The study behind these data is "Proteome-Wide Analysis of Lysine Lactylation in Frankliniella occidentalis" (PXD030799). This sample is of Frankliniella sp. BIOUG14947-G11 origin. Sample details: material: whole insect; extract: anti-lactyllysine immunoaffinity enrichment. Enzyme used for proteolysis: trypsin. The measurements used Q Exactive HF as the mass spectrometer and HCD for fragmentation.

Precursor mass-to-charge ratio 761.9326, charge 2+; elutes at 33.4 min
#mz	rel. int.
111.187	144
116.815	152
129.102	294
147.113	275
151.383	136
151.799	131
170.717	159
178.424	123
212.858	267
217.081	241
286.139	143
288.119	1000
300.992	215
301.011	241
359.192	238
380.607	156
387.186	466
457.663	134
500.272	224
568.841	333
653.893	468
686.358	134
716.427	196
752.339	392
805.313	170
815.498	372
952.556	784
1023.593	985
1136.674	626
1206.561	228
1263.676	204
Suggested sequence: TDAVIAHVQK(+72.02)QIK, highly likely
Modified residues: lactylation on K10 | Theoretical neutral mass: 1521.8515 Da | Precursor mass error: -0.6 ppm | Intensity explained: 71% | Bonds covered: 9 of 12 | Residues the ladder does not order: T1-D2, Q9-Q11
Peaks accounted for:
y1 147.113
y5 716.427
y6 815.498
y7 952.556
y8 1023.593
y9 1136.674
y9^2+ 568.841
y11^2+ 653.893
b2 217.081
b3 288.119
b4 387.186
b5 500.272
b11 1263.676
y1-H2O 129.102
a4 359.192
internal DAV 286.139